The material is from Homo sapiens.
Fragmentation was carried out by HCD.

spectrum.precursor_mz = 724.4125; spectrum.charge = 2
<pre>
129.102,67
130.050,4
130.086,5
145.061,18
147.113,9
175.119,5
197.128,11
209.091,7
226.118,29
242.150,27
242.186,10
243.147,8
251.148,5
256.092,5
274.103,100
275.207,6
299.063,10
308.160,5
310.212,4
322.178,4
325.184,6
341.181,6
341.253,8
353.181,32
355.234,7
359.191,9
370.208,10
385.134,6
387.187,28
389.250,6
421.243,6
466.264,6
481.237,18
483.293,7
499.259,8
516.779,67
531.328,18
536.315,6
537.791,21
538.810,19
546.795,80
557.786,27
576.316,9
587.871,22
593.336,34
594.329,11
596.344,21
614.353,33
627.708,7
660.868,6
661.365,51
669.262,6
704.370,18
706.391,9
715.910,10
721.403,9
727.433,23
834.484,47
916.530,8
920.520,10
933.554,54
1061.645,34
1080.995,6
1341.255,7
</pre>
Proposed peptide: SGEIKVLQGFNKK
Match probability: 0.90
Chemical formula: C65H110N18O19; Precursor error: -6.2 ppm; From protein: Golgi-associated PDZ and coiled-coil motif-containing protein (GOPC, Q9HD26); Position in protein: 412-424; Organism: Homo sapiens; Neutral mass: 1446.810 Da
Fragment matches:
<pre>
129.102,67 [y1-H2O]
130.050,4 [?]
130.086,5 [y1-NH3]
145.061,18 [b2]
147.113,9 [y1]
175.119,5 [?]
197.128,11 [?]
209.091,7 [?]
226.118,29 [?]
242.150,27 [internal LQ]
242.186,10 [internal IK]
243.147,8 [internal NK]
251.148,5 [?]
256.092,5 [b3-H2O]
274.103,100 [b3]
275.207,6 [y2]
299.063,10 [?]
308.160,5 [?]
310.212,4 [?]
322.178,4 [?]
325.184,6 [?]
341.181,6 [?]
341.253,8 [internal IKV]
353.181,32 [?]
355.234,7 [?]
359.191,9 [a4]
370.208,10 [?]
385.134,6 [?]
387.187,28 [b4]
389.250,6 [y3]
421.243,6 [?]
466.264,6 [?]
481.237,18 [?]
483.293,7 [?]
499.259,8 [?]
516.779,67 [?]
531.328,18 [y9(2+)]
536.315,6 [y4]
537.791,21 [?]
538.810,19 [?]
546.795,80 [?]
557.786,27 [?]
576.316,9 [y5-NH3]
587.871,22 [y10(2+)]
593.336,34 [y5]
594.329,11 [?]
596.344,21 [b6-H2O]
614.353,33 [b6]
627.708,7 [?]
660.868,6 [?]
661.365,51 [?]
669.262,6 [?]
704.370,18 [y6-NH3]
706.391,9 [?]
715.910,10 [prec-NH3(2+)]
721.403,9 [y6]
727.433,23 [b7]
834.484,47 [y7]
916.530,8 [y8-NH3]
920.520,10 [?]
933.554,54 [y8]
1061.645,34 [y9]
1080.995,6 [?]
1341.255,7 [?]
</pre>